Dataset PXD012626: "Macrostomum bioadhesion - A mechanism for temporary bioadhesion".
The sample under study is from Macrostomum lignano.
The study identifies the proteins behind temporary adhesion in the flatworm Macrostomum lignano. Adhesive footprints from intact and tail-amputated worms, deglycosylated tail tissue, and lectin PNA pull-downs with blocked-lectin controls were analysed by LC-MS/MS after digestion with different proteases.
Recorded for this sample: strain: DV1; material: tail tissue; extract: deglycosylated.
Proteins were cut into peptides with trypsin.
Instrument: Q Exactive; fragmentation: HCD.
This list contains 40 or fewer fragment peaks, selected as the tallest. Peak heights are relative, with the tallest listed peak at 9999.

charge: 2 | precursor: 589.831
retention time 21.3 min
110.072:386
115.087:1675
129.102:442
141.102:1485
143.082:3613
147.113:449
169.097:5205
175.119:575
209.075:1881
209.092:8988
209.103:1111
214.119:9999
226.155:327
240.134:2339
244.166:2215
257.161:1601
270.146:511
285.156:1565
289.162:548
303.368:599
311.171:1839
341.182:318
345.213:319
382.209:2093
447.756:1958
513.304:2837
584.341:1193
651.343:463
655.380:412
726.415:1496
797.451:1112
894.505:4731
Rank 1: AAAAPAAAAPATPK
Confidence: 0.99
Modified residues: none
Explained intensity: 77%
Bond coverage: 11 of 13
Order not fixed by the main ion series: P10-A11
Annotated peaks:
* 147.11 = y(1)
* 244.17 = y(2)
* 345.21 = y(3)
* 513.30 = y(5)
* 584.34 = y(6)
* 655.38 = y(7)
* 726.42 = y(8)
* 797.45 = y(9)
* 894.51 = y(10)
* 447.76 = y(10)(2+)
* 143.08 = b(2)
* 214.12 = b(3)
* 285.16 = b(4)
* 382.21 = b(5)
* 129.10 = y(1)-H2O
* 226.16 = y(2)-H2O
* 115.09 = a(2)
* 257.16 = a(4)
* 141.10 = internal AP-CO
* 169.10 = internal AP
* 240.13 = internal AAP
* 270.15 = internal PAT
* 311.17 = internal AAAP
* 341.18 = internal APAT